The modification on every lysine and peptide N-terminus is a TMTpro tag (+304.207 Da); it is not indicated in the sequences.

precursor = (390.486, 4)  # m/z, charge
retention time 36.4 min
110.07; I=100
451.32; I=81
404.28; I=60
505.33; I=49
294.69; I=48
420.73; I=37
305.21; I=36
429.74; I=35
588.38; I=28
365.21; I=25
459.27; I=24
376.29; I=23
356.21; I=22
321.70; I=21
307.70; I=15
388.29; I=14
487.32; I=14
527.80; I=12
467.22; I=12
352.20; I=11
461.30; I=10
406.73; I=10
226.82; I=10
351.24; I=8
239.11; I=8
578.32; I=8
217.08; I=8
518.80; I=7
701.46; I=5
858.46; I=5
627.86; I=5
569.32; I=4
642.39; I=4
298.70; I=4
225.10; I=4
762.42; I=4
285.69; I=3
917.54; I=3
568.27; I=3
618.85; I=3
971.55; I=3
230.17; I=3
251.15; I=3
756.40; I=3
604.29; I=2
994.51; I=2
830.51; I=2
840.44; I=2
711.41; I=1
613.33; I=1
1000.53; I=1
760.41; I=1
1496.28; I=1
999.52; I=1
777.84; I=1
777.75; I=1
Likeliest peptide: VTHSEIHK, 50% or VTHSELHK, 50%
These differ only by I and L, which have the same mass.
Precursor neutral mass: 1557.915 Da
Peaks accounted for for the leading candidate: 110.07 (Imm-H); 451.32 (y1+); 404.28 (b1+); 505.33 (b2+); 294.69 (y2++); 420.73 (b5-H2O++); 305.21 (whole tag); 429.74 (b5++); 588.38 (y2+); 365.21 (b4++); 459.27 (y5++); 376.29 (a1+); 356.21 (b4-H2O++); 321.70 (b3++); 487.32 (b2-H2O+); 527.80 (y6++); 467.22 (HSEI internal); 352.20 (y6+++); 351.24 (y3++); 239.11 (TH internal); 578.32 (y7++); 217.08 (SE internal); 518.80 (y6-H2O++); 701.46 (y3+); 858.46 (b5+); 569.32 (y7-H2O++); 642.39 (b3+); 225.10 (HS internal); 917.54 (y5+); 971.55 (b6+); 251.15 (IH internal); 830.51 (y4+); 711.41 (b4-H2O+)

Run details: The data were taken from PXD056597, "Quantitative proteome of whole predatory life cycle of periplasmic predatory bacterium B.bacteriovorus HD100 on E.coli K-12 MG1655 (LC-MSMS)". Species sampled: Bdellovibrio bacteriovorus HD100. Sample conditions: strain: HD100 and K-12 MG1655; material: cell pellet; genotype: wild type; medium: Ca/HEPES buffer. enzyme=trypsin. Mass spectrometer used: Orbitrap Fusion Lumos.